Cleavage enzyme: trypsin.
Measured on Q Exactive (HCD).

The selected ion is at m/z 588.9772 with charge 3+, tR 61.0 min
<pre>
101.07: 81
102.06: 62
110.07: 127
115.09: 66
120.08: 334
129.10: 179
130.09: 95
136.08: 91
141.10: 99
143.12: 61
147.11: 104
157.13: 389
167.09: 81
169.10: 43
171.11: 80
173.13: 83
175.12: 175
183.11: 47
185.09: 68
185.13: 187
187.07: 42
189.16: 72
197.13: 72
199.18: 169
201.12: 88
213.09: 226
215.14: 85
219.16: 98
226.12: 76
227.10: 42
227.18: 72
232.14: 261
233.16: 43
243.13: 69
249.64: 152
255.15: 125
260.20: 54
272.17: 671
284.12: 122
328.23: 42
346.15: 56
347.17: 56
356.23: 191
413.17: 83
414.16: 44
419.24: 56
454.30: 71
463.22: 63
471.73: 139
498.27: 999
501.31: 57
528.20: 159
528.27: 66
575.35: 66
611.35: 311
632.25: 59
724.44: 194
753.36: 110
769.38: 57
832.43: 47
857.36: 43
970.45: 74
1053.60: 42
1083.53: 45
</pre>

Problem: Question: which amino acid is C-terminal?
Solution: Arginine [R].

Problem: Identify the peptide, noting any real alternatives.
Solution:
* LAPDAEDSK[GG]LLPEPR (0.99)

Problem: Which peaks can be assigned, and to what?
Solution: 102.06 -> immonium E, 157.13 -> a2, 175.12 -> y1, 185.13 -> b2, 249.64 -> y4++, 255.15 -> y2-NH3, 272.17 -> y2, 284.12 -> int APD, 413.17 -> int PDAE, 498.27 -> y4, 528.20 -> int PDAED, 611.35 -> y5, 724.44 -> y6

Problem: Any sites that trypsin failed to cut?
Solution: No, none.

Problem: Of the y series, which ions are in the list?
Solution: y1, y2, y4, y5 and y6.

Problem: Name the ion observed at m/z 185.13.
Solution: The identity of the m/z 185.13 peak is b2: the first 2 residues (LA), charge 1+.

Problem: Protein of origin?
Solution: Laminin subunit alpha-1 (LAMA1, P25391), residues 2681 to 2695.